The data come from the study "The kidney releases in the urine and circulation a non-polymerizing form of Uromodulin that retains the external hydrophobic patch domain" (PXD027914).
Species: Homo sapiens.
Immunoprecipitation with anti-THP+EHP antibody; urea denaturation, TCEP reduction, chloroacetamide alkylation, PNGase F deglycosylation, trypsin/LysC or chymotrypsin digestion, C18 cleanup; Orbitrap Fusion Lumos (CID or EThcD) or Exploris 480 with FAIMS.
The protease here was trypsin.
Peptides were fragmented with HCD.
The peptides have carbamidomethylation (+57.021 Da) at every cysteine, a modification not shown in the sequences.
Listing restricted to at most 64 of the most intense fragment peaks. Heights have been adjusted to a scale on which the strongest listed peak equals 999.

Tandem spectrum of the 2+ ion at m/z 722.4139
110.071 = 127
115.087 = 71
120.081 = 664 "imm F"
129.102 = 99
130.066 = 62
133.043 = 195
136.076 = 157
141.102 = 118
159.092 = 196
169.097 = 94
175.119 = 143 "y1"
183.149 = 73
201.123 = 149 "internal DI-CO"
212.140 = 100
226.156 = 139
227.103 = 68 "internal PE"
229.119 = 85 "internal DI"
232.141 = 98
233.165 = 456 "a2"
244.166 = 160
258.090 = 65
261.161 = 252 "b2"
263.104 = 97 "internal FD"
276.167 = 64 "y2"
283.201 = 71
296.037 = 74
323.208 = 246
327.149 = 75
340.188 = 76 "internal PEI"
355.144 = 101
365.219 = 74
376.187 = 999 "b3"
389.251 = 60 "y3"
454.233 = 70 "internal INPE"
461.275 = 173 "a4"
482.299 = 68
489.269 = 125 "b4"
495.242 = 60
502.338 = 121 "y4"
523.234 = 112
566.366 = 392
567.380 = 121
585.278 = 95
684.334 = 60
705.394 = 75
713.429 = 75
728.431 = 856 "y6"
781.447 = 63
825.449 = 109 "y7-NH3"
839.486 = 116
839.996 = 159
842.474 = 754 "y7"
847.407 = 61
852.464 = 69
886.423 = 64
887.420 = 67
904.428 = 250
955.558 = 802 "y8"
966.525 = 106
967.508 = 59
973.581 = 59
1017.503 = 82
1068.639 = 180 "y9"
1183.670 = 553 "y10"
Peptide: LFDIINPEIITR [99%]
Modifications: none
Formula: C67H110N16O19
Monoisotopic mass: 1442.8133 Da
Intensity explained: 60%
Bonds covered: 9 of 11
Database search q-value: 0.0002
Source protein: Cholesteryl ester transfer protein (CETP, P11597)
Species: Homo sapiens
Peptide ends: one end was not made by the enzyme
Order taken from the database: L1-F2, P7-E8